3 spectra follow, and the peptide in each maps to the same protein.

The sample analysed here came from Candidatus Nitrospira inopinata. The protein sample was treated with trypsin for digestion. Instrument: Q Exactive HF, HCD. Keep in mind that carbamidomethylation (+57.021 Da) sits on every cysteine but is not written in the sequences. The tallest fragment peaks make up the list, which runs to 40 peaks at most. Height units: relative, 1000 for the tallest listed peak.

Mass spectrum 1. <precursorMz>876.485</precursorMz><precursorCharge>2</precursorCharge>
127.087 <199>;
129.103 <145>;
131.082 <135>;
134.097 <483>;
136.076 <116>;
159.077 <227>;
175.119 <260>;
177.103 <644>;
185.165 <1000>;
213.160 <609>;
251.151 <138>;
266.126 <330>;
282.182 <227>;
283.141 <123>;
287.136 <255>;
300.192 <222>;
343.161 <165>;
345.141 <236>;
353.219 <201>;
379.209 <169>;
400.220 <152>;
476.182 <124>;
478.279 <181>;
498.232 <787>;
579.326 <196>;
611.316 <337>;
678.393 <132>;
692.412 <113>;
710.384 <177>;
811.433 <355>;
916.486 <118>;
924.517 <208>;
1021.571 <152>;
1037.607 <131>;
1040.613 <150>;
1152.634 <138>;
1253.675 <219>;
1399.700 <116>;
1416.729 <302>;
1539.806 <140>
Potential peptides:
- LVSAQTDLLTVIHQVD - 99%
Identified fragments: a(2) (185.165); y(4) (498.232); b(2) (213.160); y(7) (811.433); y(5) (611.316); internal HQ (266.126); internal SAQ (287.136); internal QTD (345.141); b(3)-H2O (282.182); internal SA (159.077); b(3) (300.192); y(11) (1253.675); y(8) (924.517); b(4)-H2O (353.219); internal VIHQ (478.279); y(6) (710.384); internal IHQ (379.209); y(3)-H2O (343.161); y(14) (1539.806); y(10) (1152.634); internal IH (251.151); internal SA-CO (131.082); y(9) (1037.607)

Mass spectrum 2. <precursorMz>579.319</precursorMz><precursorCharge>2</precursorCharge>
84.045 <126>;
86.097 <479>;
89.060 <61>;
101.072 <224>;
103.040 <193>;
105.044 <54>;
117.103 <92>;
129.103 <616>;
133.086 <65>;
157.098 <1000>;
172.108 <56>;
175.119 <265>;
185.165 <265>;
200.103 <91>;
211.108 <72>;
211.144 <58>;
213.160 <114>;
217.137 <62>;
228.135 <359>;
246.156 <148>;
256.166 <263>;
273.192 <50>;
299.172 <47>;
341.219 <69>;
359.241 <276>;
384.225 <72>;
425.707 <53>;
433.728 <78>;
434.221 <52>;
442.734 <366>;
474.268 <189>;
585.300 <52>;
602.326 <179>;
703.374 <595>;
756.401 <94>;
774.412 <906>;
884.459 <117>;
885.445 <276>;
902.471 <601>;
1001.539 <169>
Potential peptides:
- [Carbamyl]-LVQATQDLAR - 85%
Identified fragments: b(1) (157.098); y(7) (774.412); a(1) (129.103); y(8) (902.471); y(6) (703.374); Imm-L/I (86.097); y(8)-H2O(2+) (442.734); internal VQ (228.135); y(3) (359.241); y(8)-NH3 (885.445); y(1) (175.119); b(2) (256.166); Imm-Q (101.072); y(4) (474.268); y(5) (602.326); y(9) (1001.539); y(2) (246.156); Imm-Q-NH3 (84.045); y(8)-H2O (884.459); y(7)-H2O (756.401); internal QA (200.103); b(3) (384.225); internal QA-CO (172.108); y(5)-NH3 (585.300); internal VQA (299.172)

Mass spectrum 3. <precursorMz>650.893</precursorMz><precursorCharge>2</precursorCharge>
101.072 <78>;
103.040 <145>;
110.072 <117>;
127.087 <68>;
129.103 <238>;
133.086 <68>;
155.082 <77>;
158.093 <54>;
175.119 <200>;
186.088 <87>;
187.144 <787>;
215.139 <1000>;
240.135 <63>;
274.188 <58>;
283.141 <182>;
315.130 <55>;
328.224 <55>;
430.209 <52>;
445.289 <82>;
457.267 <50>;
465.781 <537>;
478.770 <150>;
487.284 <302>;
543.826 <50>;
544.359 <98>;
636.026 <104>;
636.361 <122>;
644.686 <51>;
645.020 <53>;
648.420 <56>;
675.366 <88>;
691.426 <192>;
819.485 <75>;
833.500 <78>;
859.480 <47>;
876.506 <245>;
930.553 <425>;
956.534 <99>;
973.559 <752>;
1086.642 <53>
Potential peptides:
- TLLPGQFVK[Carbamyl]VR - 90%
Identified fragments: b(2) (215.139); a(2) (187.144); y(8) (973.559); y(8)(2+) (487.284); y(7) (876.506); y(1) (175.119); y(5) (691.426); internal PGQ (283.141); y(8)-NH3(2+) (478.770); y(8)-NH3 (956.534); y(4) (544.359); internal GQ (186.088); y(3) (445.289); Imm-Q (101.072); internal PG (155.082); y(6) (819.485); internal PG-CO (127.087); y(2) (274.188); b(3) (328.224); y(1)-NH3 (158.093); y(9) (1086.642); internal PGQF (430.209); y(9)(2+) (543.826); y(7)-NH3 (859.480)

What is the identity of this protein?
Toluene efflux pump periplasmic linker protein TtgA (ttgA, A0A0S4KRY5).

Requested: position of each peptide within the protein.
LVQATQDLAR (117-126), LVSAQTDLLTVIHQVD (192-207), TLLPGQFVKVR (284-294).

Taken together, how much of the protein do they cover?
covered=37; length=401 residues; coverage=9%